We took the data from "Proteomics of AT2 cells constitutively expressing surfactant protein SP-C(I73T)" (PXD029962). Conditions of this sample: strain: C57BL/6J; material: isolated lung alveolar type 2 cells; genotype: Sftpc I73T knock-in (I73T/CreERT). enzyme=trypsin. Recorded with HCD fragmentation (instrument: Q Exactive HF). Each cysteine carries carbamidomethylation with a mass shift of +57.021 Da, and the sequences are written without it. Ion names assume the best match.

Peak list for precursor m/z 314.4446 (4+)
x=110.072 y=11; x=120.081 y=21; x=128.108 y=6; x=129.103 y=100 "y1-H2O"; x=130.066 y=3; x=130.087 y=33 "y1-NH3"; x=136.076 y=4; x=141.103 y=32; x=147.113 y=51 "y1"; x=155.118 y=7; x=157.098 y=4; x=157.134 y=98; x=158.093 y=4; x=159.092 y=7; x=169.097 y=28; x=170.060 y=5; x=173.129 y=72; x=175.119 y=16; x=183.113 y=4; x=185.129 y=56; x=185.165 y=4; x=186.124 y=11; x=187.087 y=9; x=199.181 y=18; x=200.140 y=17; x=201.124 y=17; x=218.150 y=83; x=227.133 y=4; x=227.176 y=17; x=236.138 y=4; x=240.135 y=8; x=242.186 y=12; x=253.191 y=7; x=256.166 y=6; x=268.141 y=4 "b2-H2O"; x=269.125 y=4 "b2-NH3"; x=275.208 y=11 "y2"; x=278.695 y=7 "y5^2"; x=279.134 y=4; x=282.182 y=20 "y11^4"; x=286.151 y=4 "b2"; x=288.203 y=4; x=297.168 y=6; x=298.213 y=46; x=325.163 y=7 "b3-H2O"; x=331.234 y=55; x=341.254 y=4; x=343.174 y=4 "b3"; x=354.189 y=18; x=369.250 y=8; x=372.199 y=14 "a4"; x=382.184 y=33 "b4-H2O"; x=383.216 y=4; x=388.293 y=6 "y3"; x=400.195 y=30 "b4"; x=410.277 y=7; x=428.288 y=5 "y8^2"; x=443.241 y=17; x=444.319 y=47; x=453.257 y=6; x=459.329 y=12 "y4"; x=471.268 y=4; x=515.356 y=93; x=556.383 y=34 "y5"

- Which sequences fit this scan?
  ERGGVSLPALKK
Reliability: 99%